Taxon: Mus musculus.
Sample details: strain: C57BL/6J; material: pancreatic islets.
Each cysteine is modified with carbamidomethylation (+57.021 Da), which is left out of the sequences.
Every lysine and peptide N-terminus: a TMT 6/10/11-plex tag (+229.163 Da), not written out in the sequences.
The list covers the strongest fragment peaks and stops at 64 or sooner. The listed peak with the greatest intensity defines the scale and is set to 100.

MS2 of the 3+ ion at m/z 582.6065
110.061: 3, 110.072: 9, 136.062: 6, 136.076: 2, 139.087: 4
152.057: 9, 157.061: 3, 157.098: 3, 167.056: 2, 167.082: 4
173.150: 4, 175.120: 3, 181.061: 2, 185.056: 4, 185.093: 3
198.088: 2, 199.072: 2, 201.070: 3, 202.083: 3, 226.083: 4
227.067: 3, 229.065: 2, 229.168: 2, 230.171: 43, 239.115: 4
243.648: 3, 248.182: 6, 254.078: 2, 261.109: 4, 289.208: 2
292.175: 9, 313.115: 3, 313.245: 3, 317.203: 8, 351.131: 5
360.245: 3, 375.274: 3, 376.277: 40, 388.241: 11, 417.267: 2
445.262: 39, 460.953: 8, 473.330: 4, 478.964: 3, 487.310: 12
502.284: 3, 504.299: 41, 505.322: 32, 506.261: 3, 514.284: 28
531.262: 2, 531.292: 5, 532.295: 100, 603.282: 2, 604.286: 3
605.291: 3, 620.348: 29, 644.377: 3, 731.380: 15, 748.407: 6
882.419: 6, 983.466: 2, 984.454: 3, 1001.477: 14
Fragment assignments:
y1+: 376.28
y2+: 505.32
y3+: 620.35
y4+: 748.41
b1+: 317.20
b2+: 388.24
b3+: 445.26
b4+: 532.30
y2-H2O+: 487.31
y4-NH3+: 731.38
b4-H2O+: 514.28
a1+: 289.21
a2+: 360.25
a3+: 417.27
a4+: 504.30
int SP-CO: 157.10
int SP-H2O: 167.08
int SP: 185.09
cleaved tag: 230.17
Matches:
1. SAGSPS[Phospho]SDQDEK 0.55
2. SAGSPSS[Phospho]DQDEK 0.40
Too few site-determining ions to place the modification firmly.
Protein match: Protein PRRC2C (Prrc2c, Q3TLH4); Protein positions: 186-197; Organism: Mus musculus